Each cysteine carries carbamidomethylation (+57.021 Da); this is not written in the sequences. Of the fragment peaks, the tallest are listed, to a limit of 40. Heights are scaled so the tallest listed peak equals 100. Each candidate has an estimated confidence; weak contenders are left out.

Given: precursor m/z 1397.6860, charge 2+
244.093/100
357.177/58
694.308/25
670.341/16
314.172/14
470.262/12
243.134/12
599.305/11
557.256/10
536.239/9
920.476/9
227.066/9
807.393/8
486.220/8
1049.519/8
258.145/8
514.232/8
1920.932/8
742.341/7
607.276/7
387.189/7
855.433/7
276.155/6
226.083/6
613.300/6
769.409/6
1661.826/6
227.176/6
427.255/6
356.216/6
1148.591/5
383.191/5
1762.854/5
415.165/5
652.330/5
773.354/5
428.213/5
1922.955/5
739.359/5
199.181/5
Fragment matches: no assignments
Potential peptides: no reliable match
Neutral mass: 2793.357 Da

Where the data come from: Sample from Klebsiella pneumoniae. Sample details: extract: phosphopeptide enrichment. Proteins were proteolysed with trypsin. Instrument: TripleTOF 5600.